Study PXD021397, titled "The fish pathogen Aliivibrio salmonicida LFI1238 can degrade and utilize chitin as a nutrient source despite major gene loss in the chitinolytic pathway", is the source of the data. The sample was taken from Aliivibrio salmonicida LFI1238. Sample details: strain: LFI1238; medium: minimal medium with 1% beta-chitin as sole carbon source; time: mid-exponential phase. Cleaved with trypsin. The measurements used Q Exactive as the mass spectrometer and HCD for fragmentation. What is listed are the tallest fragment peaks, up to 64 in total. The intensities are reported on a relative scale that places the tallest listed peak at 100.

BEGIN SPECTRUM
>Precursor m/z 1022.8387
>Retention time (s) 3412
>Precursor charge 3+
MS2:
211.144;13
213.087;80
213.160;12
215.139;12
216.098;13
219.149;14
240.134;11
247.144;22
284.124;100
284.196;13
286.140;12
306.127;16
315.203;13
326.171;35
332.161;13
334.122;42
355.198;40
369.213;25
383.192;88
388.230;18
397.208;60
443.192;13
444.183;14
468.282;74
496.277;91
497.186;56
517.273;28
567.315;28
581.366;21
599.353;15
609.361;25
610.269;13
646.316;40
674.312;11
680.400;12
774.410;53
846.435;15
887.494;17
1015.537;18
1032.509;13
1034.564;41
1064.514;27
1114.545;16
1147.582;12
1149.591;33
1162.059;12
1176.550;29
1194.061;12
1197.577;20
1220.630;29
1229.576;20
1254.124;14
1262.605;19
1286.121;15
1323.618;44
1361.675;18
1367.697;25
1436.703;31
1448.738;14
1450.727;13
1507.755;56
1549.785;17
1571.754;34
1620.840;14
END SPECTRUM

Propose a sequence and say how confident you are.
LPDAVIAC[Carbamidomethyl]VGGGSNAIGM[Oxidation]FADFIKEENVR
Confidence: high

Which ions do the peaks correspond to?
211.144  b2
284.124  internal-PDA
284.196  internal-AVI
286.140  internal-DAV
326.171  b3
369.213  a4
383.192  internal-PDAV
388.230  y3
397.208  b4
468.282  a5
496.277  b5
517.273  y4
567.315  internal-PDAVIA
581.366  a6
609.361  b6
646.316  y5
680.400  b7
774.410  y6
887.494  y7
1032.509  y20-64^2
1034.564  y8
1064.514  y20^2
1149.591  y9
1162.059  y22-64^2
1194.061  y22^2
1197.577  y23-64^2
1220.630  y10
1229.576  y23^2
1254.124  y24-64^2
1286.121  y24^2
1367.697  y11
1450.727  y12-64
1507.755  y13-64
1571.754  y13
1620.840  y14-64